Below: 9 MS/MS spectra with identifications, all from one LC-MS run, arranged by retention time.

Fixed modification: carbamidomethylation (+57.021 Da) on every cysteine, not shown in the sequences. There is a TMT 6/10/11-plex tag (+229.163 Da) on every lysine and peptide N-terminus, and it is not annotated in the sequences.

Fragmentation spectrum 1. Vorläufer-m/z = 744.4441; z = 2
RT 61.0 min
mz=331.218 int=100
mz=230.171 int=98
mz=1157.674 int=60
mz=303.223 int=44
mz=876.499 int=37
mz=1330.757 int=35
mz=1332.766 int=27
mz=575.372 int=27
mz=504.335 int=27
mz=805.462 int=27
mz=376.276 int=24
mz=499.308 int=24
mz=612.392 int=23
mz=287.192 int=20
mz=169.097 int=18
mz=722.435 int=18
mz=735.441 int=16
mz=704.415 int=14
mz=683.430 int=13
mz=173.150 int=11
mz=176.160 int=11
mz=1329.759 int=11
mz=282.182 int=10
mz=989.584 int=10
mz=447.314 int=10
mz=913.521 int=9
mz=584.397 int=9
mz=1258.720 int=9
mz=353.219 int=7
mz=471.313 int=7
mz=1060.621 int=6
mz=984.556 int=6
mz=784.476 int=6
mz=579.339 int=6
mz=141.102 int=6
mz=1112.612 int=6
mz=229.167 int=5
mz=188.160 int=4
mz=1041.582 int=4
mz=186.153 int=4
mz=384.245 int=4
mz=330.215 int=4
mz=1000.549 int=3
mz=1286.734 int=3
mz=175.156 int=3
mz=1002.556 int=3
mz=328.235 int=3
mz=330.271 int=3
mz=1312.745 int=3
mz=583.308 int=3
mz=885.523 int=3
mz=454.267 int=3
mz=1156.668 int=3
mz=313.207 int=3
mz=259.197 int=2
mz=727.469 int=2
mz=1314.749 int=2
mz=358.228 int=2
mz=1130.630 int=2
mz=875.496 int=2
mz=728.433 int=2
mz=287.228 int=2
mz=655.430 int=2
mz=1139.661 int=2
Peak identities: internal-PA-CO 141.102; internal-PA 169.097; whole tag 230.171; internal-PAI 282.182; a_1 303.223; b_1 331.218; internal-PAIA 353.219; y_1 376.276; y_2 447.314; internal-PAIAT 454.267; a_3 471.313; b_3 499.308; y_3 504.335; y_4 575.372; y_10++ 579.339; internal-PAIATE 583.308; a_4 584.397; b_4 612.392; a_5 655.430; b_5 683.430; y_5 704.415; prec-H2O++ 735.441; b_6 784.476; y_6 805.462; y_7 876.499; a_7 885.523; b_7 913.521; b_8 984.556; y_8 989.584; b_9 1041.582; y_9 1060.621; b_10 1112.612; y_10-H2O 1139.661; y_10 1157.674
Ranked matches:
  TPAIATEAGAK [0.99]

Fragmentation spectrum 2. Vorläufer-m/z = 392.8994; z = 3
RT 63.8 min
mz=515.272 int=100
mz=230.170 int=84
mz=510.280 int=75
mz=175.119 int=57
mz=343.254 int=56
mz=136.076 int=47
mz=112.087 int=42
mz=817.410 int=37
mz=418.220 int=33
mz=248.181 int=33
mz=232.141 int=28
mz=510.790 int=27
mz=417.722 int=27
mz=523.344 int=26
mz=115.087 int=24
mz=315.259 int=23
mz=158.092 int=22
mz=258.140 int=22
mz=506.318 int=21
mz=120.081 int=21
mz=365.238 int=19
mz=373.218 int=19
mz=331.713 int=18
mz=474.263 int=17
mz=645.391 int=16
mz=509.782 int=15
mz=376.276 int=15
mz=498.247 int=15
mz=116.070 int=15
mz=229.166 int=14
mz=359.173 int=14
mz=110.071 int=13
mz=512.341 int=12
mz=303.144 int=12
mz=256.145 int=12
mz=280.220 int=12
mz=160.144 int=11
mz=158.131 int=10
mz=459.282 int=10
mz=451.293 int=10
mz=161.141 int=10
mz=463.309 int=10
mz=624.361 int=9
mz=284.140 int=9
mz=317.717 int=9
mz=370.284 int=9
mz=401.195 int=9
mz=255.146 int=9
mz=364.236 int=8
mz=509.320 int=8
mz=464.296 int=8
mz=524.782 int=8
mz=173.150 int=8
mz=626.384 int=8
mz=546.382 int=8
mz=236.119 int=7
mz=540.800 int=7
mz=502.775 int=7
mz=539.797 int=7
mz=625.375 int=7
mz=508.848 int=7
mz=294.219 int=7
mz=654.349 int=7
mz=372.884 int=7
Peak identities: imm. R-NH3 112.087; imm. Y 136.076; y_1-NH3 158.092; y_1 175.119; whole tag 230.170; y_2 232.141; internal-PW-CO 256.145; y_4++ 258.140; internal-PW 284.140; a_1 315.259; b_3++ 331.713; b_1 343.254; y_3-NH3 401.195; y_6++ 417.722; y_3 418.220; y_4-NH3 498.247; b_2 506.318; y_4 515.272; b_3-NH3 645.391; y_5-NH3 654.349; y_6-NH3 817.410
Ranked matches:
  IYRPWGR [0.99]

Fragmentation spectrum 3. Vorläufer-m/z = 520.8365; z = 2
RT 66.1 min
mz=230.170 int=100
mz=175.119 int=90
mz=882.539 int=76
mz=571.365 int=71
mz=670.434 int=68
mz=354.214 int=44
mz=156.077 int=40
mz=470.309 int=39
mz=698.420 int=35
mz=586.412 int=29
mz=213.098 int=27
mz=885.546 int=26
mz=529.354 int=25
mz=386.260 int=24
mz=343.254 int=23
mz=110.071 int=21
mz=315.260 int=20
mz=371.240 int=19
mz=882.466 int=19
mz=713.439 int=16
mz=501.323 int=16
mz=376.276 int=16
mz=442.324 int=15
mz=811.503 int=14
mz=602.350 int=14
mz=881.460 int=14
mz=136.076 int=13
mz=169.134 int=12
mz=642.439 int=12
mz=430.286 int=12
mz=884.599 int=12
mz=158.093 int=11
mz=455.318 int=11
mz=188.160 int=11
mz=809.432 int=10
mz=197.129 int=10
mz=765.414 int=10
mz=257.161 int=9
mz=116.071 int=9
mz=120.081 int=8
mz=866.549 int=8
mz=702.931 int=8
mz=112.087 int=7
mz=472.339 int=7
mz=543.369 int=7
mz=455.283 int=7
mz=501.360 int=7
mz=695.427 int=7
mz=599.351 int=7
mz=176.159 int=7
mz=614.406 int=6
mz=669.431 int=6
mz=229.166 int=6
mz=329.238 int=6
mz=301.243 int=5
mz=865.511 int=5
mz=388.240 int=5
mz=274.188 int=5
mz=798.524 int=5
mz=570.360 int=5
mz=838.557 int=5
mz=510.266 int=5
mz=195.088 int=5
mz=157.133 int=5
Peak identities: imm. R-NH3 112.087; y_1-NH3 158.093; y_1 175.119; whole tag 230.170; y_2-NH3 257.161; y_2 274.188; a_1 315.260; b_1 343.254; y_3-NH3 354.214; y_3 371.240; b_2 442.324; y_4 470.309; a_3 543.369; b_3 571.365; y_5 599.351; a_4 642.439; b_4 670.434; y_6 698.420; a_6 838.557; b_6 866.549
Ranked matches:
  IVEVPVR [0.99]

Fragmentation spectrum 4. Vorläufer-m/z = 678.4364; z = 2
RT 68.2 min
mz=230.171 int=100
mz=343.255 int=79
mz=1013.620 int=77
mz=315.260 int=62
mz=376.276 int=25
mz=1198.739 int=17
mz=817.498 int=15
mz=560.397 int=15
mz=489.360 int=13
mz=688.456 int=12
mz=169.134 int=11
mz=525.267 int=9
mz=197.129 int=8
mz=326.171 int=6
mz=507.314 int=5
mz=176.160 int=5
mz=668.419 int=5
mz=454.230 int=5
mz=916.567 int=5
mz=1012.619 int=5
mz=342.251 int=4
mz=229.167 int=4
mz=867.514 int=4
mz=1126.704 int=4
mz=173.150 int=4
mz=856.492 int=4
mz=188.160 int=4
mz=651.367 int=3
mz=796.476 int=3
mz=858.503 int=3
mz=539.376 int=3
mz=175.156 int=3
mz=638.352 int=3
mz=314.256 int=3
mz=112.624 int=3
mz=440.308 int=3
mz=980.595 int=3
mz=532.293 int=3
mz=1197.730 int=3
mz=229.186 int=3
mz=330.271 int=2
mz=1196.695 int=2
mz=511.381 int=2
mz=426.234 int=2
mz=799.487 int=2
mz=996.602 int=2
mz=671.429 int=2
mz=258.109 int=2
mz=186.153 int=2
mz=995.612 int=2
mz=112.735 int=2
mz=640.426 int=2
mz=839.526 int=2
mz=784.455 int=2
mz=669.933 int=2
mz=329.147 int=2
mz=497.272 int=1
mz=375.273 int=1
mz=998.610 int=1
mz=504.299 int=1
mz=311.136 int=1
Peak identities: internal-PV-CO 169.134; internal-PV 197.129; whole tag 230.171; internal-EQ 258.109; internal-EQA-H2O 311.136; a_1 315.260; internal-PVE 326.171; internal-EQA 329.147; b_1 343.255; y_1 376.276; b_2 440.308; internal-PVEQ 454.230; y_2 489.360; y_7++ 507.314; a_3 511.381; internal-PVEQA 525.267; b_3 539.376; y_3 560.397; internal-PVEQAI 638.352; a_4 640.426; b_4 668.419; y_4-NH3 671.429; y_4 688.456; b_5 796.476; y_5-H2O 799.487; y_5 817.498; a_6 839.526; b_6 867.514; y_6 916.567; b_7 980.595; y_7-H2O 995.612; y_7-NH3 996.602; y_7 1013.620
Ranked matches:
  IPVEQAIK [0.99]

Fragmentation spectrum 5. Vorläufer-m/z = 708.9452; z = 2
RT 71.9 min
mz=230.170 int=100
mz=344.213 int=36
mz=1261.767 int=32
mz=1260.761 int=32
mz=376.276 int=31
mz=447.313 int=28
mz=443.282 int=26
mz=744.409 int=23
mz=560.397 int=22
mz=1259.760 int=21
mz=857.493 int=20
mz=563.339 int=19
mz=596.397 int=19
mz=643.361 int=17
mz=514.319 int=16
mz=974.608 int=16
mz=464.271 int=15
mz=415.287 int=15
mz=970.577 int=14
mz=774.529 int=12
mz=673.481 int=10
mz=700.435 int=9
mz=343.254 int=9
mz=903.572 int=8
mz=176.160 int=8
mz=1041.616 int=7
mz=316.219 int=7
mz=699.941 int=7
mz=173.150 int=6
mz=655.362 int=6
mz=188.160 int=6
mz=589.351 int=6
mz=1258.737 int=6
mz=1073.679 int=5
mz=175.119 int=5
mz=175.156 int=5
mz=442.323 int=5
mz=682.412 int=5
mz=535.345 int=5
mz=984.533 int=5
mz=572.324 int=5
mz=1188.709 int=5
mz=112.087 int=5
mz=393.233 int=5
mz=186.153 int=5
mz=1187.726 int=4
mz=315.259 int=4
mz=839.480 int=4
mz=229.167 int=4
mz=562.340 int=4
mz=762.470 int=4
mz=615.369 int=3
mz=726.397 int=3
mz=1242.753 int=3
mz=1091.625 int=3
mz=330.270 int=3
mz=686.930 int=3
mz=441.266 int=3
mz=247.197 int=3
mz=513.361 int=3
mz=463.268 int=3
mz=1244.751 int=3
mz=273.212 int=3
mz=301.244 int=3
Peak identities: whole tag 230.170; a_1 316.219; b_1 344.213; y_1 376.276; a_2 415.287; b_2 443.282; y_2 447.313; b_3 514.319; y_3 560.397; a_4 615.369; b_4 643.361; y_4 673.481; prec-H2O++ 699.941; prec-NH3++ 700.435; b_5-H2O 726.397; b_5 744.409; y_5 774.529; b_6-H2O 839.480; b_6 857.493; y_6 903.572; b_7 970.577; y_7 974.608; b_8 1041.616; y_8 1073.679
Ranked matches:
  NVAETIIAK [0.99]

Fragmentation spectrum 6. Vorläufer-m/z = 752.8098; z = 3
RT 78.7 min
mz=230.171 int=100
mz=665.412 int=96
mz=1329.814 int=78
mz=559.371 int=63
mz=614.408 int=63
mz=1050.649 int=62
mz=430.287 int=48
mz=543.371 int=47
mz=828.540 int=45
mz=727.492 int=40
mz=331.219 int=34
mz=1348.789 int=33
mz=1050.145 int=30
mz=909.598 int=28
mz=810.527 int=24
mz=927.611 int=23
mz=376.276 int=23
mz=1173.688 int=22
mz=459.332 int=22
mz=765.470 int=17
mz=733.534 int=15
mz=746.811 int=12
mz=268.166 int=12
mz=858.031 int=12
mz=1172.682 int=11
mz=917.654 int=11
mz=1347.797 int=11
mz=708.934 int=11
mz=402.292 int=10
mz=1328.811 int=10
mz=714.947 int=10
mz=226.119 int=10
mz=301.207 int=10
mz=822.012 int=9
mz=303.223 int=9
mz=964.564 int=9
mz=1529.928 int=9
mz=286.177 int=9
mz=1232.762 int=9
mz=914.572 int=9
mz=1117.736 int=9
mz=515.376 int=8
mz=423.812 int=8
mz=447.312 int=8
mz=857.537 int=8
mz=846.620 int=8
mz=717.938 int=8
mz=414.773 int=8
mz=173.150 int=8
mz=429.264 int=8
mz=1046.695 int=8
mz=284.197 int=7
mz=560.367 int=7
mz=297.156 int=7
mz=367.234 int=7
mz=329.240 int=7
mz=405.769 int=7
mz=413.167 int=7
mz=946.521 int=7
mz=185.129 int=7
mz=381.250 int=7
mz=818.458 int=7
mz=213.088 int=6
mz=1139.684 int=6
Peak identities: internal-IA 185.129; internal-PD 213.088; whole tag 230.171; internal-ALT-H2O 268.166; internal-VIA 284.197; internal-ALT 286.177; a_1 303.223; b_1 331.219; y_1 376.276; a_2 402.292; internal-PDAE 413.167; y_3++ 423.812; b_2 430.287; y_4++ 459.332; a_3 515.376; b_3 543.371; y_6++ 559.371; b_4 614.408; y_8++ 665.412; y_9++ 714.947; b_5 727.492; y_2 733.534; prec-H2O+++ 746.811; y_10++ 765.470; b_6-H2O 810.527; y_11++ 822.012; b_6 828.540; y_3 846.620; y_12++ 857.537; y_12++ isotope 858.031; b_7-H2O 909.598; y_4 917.654; b_7 927.611; y_5 1046.695; y_6 1117.736; b_9 1139.684; y_7 1232.762; y_8 1329.814; y_10 1529.928
Ranked matches:
  TVIALTVPDAEALKK [0.99]

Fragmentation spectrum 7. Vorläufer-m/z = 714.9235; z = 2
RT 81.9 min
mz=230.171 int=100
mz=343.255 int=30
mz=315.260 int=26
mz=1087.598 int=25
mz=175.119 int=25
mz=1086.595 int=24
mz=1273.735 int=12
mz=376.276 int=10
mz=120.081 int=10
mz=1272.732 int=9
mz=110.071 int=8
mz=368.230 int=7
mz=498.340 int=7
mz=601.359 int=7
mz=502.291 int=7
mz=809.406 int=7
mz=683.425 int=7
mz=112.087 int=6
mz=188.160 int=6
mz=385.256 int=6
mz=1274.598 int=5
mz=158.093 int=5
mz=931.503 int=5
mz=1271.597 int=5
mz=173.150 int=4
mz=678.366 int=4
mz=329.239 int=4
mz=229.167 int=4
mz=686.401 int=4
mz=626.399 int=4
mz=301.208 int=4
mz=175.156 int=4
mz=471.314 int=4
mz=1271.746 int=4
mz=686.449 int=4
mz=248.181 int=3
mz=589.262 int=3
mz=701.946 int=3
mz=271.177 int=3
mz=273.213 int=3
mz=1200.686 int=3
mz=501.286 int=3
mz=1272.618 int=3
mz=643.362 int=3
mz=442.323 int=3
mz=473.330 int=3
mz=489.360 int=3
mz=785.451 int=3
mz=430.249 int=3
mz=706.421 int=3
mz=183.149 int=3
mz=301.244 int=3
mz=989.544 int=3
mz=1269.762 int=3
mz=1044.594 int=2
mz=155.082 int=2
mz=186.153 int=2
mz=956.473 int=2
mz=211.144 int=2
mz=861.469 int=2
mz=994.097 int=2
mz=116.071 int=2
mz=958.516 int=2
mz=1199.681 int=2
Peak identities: imm. R-NH3 112.087; imm. F 120.081; y_1-NH3 158.093; y_1 175.119; whole tag 230.171; y_2-NH3 271.177; a_1 315.260; b_1 343.255; y_3-NH3 368.230; y_3 385.256; y_4 498.340; internal-PGFGTE 589.262; y_7 785.451; b_7 931.503; y_9 989.544; b_8 1044.594; y_10 1086.595; y_10 isotope 1087.598
Ranked matches:
  LPGFGTEIPLR [0.99]

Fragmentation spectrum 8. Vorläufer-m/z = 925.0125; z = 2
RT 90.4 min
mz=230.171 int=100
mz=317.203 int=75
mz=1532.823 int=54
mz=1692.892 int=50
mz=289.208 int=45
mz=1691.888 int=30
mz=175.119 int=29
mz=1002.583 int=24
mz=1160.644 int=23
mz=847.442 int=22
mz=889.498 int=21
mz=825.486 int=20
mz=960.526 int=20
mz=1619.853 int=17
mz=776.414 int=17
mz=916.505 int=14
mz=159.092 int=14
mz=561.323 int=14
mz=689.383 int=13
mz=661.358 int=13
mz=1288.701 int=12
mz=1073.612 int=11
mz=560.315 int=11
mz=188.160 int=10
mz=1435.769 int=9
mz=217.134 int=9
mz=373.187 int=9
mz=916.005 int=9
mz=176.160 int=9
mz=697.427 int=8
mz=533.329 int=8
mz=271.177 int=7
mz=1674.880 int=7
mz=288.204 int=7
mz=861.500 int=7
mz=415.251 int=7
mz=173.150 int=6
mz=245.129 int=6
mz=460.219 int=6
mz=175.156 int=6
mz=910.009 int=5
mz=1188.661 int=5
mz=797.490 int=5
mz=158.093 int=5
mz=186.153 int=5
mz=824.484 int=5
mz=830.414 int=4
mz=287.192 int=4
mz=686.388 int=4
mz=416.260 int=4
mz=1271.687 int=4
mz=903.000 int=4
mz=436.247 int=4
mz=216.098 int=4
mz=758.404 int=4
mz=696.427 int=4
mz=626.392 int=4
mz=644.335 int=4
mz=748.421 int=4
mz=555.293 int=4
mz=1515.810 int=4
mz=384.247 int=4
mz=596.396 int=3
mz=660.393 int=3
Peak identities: y_1-NH3 158.093; imm. W 159.092; y_1 175.119; internal-QS 216.098; internal-PF-CO 217.134; whole tag 230.171; internal-PF 245.129; y_2-NH3 271.177; y_2 288.204; a_1 289.208; b_1 317.203; internal-PFQ 373.187; y_3 416.260; internal-PFQS 460.219; a_3 533.329; y_5 560.315; b_3 561.323; y_6-NH3 644.335; y_6 661.358; internal-PFQSLL 686.388; b_4 689.383; a_5 748.421; b_5-H2O 758.404; b_5 776.414; y_7-NH3 830.414; y_7 847.442; a_6 861.500; b_6 889.498; prec-H2O++ 916.005; prec-NH3++ 916.505; y_8 960.526; b_7 1002.583; y_9 1073.612; y_10 1160.644; b_8 1188.661; y_11 1288.701; y_12 1435.769; y_13 1532.823
Ranked matches:
  SPFQSLLWTGSQLR [0.99]

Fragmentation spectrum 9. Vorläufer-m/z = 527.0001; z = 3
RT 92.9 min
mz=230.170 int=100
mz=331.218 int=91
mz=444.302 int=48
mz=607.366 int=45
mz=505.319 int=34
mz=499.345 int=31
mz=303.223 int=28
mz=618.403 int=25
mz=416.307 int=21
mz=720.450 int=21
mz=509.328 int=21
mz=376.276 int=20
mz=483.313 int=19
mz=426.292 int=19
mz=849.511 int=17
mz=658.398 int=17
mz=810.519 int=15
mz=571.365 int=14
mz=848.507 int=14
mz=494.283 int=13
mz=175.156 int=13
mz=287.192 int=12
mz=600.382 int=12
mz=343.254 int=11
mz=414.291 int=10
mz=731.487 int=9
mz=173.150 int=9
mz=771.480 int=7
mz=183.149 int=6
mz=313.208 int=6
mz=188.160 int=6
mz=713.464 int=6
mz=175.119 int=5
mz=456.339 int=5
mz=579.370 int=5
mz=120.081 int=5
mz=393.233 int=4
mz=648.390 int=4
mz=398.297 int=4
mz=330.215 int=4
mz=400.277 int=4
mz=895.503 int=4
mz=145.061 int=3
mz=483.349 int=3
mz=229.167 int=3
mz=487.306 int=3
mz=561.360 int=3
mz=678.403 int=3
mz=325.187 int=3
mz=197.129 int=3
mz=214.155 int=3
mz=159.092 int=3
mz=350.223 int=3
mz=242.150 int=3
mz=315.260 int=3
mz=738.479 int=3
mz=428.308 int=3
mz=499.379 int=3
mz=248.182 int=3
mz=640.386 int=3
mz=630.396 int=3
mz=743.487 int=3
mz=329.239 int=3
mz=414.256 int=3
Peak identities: whole tag 230.170; y_1 376.276; b_1 393.233; y_2-H2O 487.306; b_2 494.283; y_2 505.319; a_3 579.370; b_3 607.366; y_3 618.403; b_4 720.450; y_4 731.487; b_5 848.507
Ranked matches:
  YTLIQILEK [0.99]
Apparently also in the isolation window: IIDSLPINLVVR (3+, m/z 527.67): y_1 175.119; b_2 456.339; b_3 571.365; y_5 600.382; b_4 658.398; y_6 713.464; b_5 771.480; y_7 810.519

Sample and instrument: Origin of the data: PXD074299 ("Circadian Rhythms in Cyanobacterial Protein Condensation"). The material is from Synechococcus elongatus PCC 7942 = FACHB-805. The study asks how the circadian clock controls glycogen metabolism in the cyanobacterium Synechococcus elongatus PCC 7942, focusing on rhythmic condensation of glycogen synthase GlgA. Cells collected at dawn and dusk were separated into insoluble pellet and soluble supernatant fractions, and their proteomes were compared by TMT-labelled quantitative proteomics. Experimental condition: strain: PCC 7942; time: dusk; extract: insoluble pellet fraction. Proteolytic enzyme: trypsin. Setup: Orbitrap Fusion Lumos, HCD.